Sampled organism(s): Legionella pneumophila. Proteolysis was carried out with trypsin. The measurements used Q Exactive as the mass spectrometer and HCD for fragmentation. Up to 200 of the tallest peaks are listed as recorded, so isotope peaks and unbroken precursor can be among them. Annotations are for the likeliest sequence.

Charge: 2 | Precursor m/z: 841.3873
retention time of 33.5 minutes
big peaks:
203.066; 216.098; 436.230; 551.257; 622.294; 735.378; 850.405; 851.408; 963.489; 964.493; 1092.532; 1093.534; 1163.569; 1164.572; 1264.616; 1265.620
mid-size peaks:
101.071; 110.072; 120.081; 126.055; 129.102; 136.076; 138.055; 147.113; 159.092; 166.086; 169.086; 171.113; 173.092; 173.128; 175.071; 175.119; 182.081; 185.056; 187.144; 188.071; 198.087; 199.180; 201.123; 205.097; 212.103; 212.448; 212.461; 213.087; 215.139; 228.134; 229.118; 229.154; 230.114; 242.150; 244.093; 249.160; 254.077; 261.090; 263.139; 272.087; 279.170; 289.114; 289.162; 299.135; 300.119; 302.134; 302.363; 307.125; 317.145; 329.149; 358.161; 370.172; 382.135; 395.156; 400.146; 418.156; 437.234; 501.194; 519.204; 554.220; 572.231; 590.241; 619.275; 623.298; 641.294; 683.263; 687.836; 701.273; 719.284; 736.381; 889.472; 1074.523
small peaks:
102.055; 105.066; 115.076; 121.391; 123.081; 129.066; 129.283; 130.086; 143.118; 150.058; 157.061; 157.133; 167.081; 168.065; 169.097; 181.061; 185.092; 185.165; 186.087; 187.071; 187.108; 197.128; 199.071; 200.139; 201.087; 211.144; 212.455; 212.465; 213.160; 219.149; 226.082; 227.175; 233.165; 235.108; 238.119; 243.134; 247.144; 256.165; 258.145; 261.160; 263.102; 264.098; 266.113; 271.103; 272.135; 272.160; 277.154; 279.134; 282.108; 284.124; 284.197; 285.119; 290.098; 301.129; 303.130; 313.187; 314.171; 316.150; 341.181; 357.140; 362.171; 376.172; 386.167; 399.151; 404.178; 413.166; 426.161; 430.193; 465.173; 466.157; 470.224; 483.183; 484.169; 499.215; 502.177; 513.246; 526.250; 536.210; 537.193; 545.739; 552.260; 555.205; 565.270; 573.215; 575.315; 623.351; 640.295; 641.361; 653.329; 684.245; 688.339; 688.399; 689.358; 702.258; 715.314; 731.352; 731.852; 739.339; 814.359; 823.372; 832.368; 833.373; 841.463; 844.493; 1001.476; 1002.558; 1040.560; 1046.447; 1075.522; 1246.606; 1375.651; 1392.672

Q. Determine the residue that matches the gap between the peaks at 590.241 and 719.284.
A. The gap equals 129.043 and corresponds to glutamate (E), which has a residue mass of 129.043.

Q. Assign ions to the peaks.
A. y1 at 175.119, y2 at 289.162, y3 at 436.230, y4 at 551.257, y5 at 622.294, y6 at 735.378, y7 at 850.405, y8 at 963.489, y9 at 1092.532, y10 at 1163.569, y11 at 1264.616, y12 at 1392.672, b2 at 203.066, b3 at 290.098, b4 at 418.156, b5 at 519.204, b6 at 590.241, b7 at 719.284, b8 at 832.368, y2-NH3 at 272.135, y9-H2O at 1074.523, y11-H2O at 1246.606, y12-NH3 at 1375.651, y12-H2O(2+) at 687.836, y13-H2O(2+) at 731.352, b2-H2O at 185.056, b3-H2O at 272.087, b4-H2O at 400.146, b5-H2O at 501.194, b5-NH3 at 502.177, b6-H2O at 572.231, b6-NH3 at 573.215, b7-H2O at 701.273, b7-NH3 at 702.258, b8-H2O at 814.359, a2 at 175.071, TA internal at 173.092, AD internal at 187.071, SQ-H2O internal at 198.087, AE internal at 201.087, ID-CO internal at 201.123, QT-H2O internal at 212.103, EI-CO internal at 215.139, SQ internal at 216.098, ID internal at 229.118, QT internal at 230.114, DF-CO internal at 235.108, EI internal at 243.134, DF internal at 263.102, TAE-H2O internal at 284.124, SSQ-H2O internal at 285.119, SQT-H2O internal at 299.135, TAE internal at 302.134, SSQ internal at 303.130, AEI internal at 314.171, SQT internal at 317.145, EID internal at 358.161, SSQT internal at 404.178, QTAE internal at 430.193, immonium Q at 101.071, immonium E at 102.055, immonium F at 120.081, y3 isotope at 437.234, y4 isotope at 552.260, y5 isotope at 623.298, y12-H2O(2+) isotope at 688.339, y13-H2O(2+) isotope at 731.852, y6 isotope at 736.381, b8 isotope at 833.373, y7 isotope at 851.408, y8 isotope at 964.493, y9-H2O isotope at 1075.522, y9 isotope at 1093.534, y10 isotope at 1164.572, y11 isotope at 1265.620

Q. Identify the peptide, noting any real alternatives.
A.
1. DSSQTAEIDIADFNR	0.99

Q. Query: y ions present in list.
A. y1, y2, y3, y4, y5, y6, y7, y8, y9, y10, y11 and y12.

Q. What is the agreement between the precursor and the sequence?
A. The calculated m/z equals 841.3868; accordingly, the error equals +0.6 ppm.

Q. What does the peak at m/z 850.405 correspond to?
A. m/z 850.405, ion y7, the last 7 residues (DIADFNR), charge 1+.

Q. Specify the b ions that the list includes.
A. b2, b3, b4, b5, b6, b7 and b8.